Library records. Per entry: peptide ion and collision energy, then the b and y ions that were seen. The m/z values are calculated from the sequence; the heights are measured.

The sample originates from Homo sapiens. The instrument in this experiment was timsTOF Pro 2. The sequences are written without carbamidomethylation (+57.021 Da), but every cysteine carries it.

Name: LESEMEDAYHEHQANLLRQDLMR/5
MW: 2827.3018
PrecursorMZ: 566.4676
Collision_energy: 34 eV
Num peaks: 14
306.16 92 y2
419.24 100 y3
534.27 82 y4
579.82 99 y9^2
662.33 57 y5
679.37 56 y11^2
719.29 29 b6
736.29 25 b12^2
747.90 69 y12^2
800.32 40 b13^2
812.42 74 y13^2
880.95 56 y14^2
962.48 54 y15^2
1158.64 69 y9

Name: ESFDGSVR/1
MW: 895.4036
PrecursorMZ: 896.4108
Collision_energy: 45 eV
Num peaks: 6
361.22 16 y3
418.24 100 y4
533.27 12 y5
536.20 19 b5
623.23 2 b6
767.37 16 y7

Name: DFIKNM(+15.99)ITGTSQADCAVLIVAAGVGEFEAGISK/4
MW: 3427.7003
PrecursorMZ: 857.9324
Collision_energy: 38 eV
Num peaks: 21
347.23 66 y3
404.25 18 y4
475.29 45 y5
518.76 46 b9^2
604.33 38 y6
618.32 48 y13^2
751.40 52 y7
880.44 34 y8
934.93 59 b17^2
937.46 84 y9
991.47 70 b18^2
1036.51 100 b9
1036.53 58 y10
1048.01 53 b19^2
1093.55 89 y11
1133.07 40 b21^2
1164.59 28 y12
1197.10 43 b23^2
1235.63 17 y13
1334.70 19 y14
1447.78 33 y15

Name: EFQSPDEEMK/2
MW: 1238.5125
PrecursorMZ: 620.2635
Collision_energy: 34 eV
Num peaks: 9
278.15 39 y2
405.18 41 b3
407.20 36 y3
536.24 39 y4
651.27 22 y5
748.32 100 y6
835.35 34 y7
962.37 28 b8
963.41 6 y8

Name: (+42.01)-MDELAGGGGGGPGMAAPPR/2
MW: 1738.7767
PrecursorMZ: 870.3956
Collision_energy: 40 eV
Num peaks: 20
289.09 62 b2
369.22 55 y3
418.13 53 b3
440.26 48 y4
511.30 61 y5
531.21 39 b4
602.25 92 b5
659.27 15 b6
716.29 25 b7
796.41 94 y8
830.33 33 b9
853.43 39 y9
910.46 28 y10
967.48 83 y11
1024.50 19 y12
1081.52 73 y13
1098.45 20 b13
1138.54 100 y14
1209.58 27 y15
1229.49 20 b14

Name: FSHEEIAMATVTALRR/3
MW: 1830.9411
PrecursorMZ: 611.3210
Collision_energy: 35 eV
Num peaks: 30
358.23 11 y6^2
372.17 30 b3
372.17 13 b6^2
407.69 12 b7^2
408.76 16 y7^2
444.27 4 y8^2
444.30 25 y3
473.21 10 b8^2
501.21 12 b4
509.79 24 y9^2
515.34 16 y4
545.31 39 y10^2
601.86 26 y11^2
616.39 7 y5
630.25 3 b5
666.38 100 y12^2
715.46 17 y6
730.90 81 y13^2
743.34 9 b6
799.43 28 y14^2
814.37 25 b7
816.51 29 y7
829.42 12 b15^2
842.94 17 y15^2
887.54 16 y8
945.41 9 b8
1016.45 14 b9
1018.58 7 y9
1089.62 18 y10
1202.70 8 y11

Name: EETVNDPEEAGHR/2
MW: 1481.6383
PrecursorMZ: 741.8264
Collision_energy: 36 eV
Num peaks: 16
312.18 56 y2
360.14 47 b3
369.20 100 y3
440.24 65 y4
459.21 48 b4
569.28 22 y5
688.28 46 b6
698.32 58 y6
795.37 53 y7
910.40 29 y8
1024.44 49 y9
1043.42 42 b9
1114.45 49 b10
1123.51 36 y10
1224.56 44 y11
1353.60 34 y12

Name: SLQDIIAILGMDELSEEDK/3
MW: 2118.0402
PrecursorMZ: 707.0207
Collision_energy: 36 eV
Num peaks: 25
201.12 42 b2
262.14 15 y2
329.18 27 b3
391.18 23 y3
444.21 34 b4
482.71 14 y8^2
520.22 19 y4
548.23 21 y9^2
557.29 62 b5
576.74 24 y10^2
607.26 56 y5
633.28 5 y11^2
670.38 37 b6
720.34 16 y6
741.41 100 b7
849.38 16 y7
854.50 8 b8
964.41 67 y8
967.58 3 b9
1024.60 12 b10
1095.45 33 y9
1152.47 81 y10
1265.56 24 y11
1378.64 13 y12
1449.68 7 y13